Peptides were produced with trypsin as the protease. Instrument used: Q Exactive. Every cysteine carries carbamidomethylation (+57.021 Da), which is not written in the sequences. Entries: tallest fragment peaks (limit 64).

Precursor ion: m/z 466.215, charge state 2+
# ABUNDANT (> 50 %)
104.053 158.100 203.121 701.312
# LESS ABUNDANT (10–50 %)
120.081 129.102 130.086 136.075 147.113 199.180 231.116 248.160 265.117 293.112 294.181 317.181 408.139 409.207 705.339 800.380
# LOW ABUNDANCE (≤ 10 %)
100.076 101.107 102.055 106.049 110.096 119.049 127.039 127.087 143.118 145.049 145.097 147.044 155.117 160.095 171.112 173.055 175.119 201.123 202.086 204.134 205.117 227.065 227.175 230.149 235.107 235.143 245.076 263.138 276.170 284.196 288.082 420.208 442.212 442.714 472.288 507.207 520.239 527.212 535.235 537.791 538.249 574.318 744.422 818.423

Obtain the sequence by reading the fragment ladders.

Neutral mass 930.415 Da (precursor m/z 466.215, 2+).

The y ladder begins at 19.018 (water plus a proton) and is read from the C-terminus:
y1 147.113: +128.095 = K
y2 294.181: +147.068 = F
y3 409.207: +115.026 = D
y4 538.249: +129.042 = E
y5 701.312: +163.063 = Y
y6 800.380: +99.068 = V
Gap from the last y ion to MH+: 131.04 = M

The peptide MVYEDFK is the match, with a theoretical mass of 930.416 Da.

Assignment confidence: very high, 99%
Fragment assignments: 101.107 -> Imm-K; 102.055 -> Imm-E; 104.053 -> Imm-M; 120.081 -> Imm-F; 129.102 -> y1-18; 130.086 -> y1-17; 136.075 -> Imm-Y; 147.113 -> y1; 203.121 -> a2; 227.065 -> internal-ED-18; 231.116 -> b2; 235.143 -> internal-VY-28; 245.076 -> internal-ED; 263.138 -> internal-VY; 265.117 -> internal-YE-28; 276.170 -> y2-18; 293.112 -> internal-YE; 294.181 -> y2; 408.139 -> internal-YED; 409.207 -> y3; 507.207 -> internal-VYED; 520.239 -> y4-18; 538.249 -> y4; 701.312 -> y5; 800.380 -> y6
Another precursor seems to contribute: IIGLDGDTK [z=2] - 227.175 -> b2; 248.160 -> y2; 284.196 -> b3; 420.208 -> y4; 535.235 -> y5; 705.339 -> y7; 818.423 -> y8